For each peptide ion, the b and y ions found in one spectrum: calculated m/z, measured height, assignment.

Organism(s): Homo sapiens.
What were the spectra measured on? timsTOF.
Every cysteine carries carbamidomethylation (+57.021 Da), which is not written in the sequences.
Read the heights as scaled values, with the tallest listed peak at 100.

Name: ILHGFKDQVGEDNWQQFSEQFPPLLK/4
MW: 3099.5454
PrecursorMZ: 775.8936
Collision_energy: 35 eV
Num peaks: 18
364.234 42 b3
470.334 39 y4
567.386 100 y5
667.361 36 y11++
696.419 30 b6
714.455 11 y6
727.357 36 b13++
820.397 47 b14++
842.513 54 y7
884.426 57 b15++
948.455 23 b16++
971.556 78 y8
1058.588 32 y9
1065.506 36 b18++
1145.561 31 y19++
1205.656 26 y10
1333.715 21 y11
1339.664 23 b12

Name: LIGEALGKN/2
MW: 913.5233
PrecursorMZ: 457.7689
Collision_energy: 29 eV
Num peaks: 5
502.298 17 y5
631.341 13 y6
654.382 10 b7
688.362 100 y7
801.446 2 y8

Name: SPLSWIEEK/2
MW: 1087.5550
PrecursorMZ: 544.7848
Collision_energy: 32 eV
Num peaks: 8
298.176 37 b3
385.208 30 b4
405.198 100 y3
518.282 51 y4
684.372 68 b6
704.361 82 y5
791.393 63 y6
904.477 21 y7

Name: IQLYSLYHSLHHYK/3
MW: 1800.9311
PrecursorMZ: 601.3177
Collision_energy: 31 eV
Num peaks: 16
310.176 96 y2
355.234 47 b3
447.235 28 y3
553.287 72 b9++
584.294 63 y4
599.312 68 y9++
605.329 43 b5
697.378 65 y5
724.359 52 y11++
780.902 93 y12++
784.410 100 y6
844.931 77 y13++
921.469 72 y7
1084.532 24 y8
1197.616 42 y9
1284.648 49 y10

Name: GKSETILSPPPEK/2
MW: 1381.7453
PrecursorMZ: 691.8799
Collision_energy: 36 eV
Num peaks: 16
186.124 61 b2
373.208 10 y3
470.261 54 y4
503.246 46 b5
567.314 100 y5
616.330 38 b6
654.346 95 y6
729.414 93 b7
767.430 53 y7
816.446 28 b8
880.514 40 y8
981.562 68 y9
1010.552 37 b10
1107.604 33 b11
1110.604 43 y10
1197.636 42 y11

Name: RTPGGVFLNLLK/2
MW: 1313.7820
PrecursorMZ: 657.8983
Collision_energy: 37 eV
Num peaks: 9
487.324 100 y4
568.320 82 b6
600.408 31 y5
715.389 78 b7
747.476 24 y6
828.473 17 b8
942.516 43 b9
1055.600 50 b10
1168.684 47 b11

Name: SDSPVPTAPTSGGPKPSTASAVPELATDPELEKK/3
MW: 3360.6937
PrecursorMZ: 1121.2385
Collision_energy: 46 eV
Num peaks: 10
387.151 35 b4
486.219 55 b5
685.364 100 y12++
743.430 47 y6
755.357 53 b8
996.997 21 b22++
1143.626 33 y10
1304.179 27 y26++
1369.721 47 y12
1379.680 40 b15